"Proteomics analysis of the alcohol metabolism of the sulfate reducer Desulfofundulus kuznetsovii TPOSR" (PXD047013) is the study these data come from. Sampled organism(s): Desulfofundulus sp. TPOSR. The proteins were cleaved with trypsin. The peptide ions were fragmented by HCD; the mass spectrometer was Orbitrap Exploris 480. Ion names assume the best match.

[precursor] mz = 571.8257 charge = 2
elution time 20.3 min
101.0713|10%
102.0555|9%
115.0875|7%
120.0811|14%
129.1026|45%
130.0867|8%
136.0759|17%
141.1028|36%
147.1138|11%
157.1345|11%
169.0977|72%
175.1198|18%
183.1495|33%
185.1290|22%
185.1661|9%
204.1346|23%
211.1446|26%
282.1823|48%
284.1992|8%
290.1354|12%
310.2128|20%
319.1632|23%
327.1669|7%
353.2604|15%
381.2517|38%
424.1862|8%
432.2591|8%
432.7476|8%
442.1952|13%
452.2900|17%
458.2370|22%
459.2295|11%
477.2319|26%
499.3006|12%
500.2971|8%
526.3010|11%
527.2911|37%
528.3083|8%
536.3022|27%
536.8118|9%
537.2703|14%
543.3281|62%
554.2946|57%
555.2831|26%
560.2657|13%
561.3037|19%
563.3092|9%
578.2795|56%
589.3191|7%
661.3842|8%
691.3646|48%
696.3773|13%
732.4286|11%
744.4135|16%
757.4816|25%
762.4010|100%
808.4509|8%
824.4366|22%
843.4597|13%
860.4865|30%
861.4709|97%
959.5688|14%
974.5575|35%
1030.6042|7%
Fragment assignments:
y1 147.1138
y2 204.1346
y3 319.1632
y5 477.2319
y6 578.2795
y7 691.3646
y8 762.4010
y9 861.4709
y10 974.5575
y11²⁺ 536.3022
b2 169.0977
b3 282.1823
b4 381.2517
b5 452.2900
y1-H2O 129.1026
y1-NH3 130.0867
y6-H2O 560.2657
y9-H2O 843.4597
a2 141.1028
parent-NH3²⁺ 563.3092
int. AI-CO 157.1345
int. PI-CO 183.1495
int. AI 185.1290
int. PI 211.1446
int. IVA 284.1992
int. PIV 310.2128
What it could be:
#1 APIVAITGTN(+0.98)GK, 0.98
Modifications: deamidation on N10
Formula: C50H87N13O17
Precursor mass error: +2.2 ppm
Intensity explained: 59%
Backbone bonds with an ion: 10 of 11
Protein match: UDP-N-acetylmuramoylalanine--D-glutamate ligase (murD, A0A1M6CCH0)
Observed mass: 1141.637 Da
Order taken from the database: G8-T9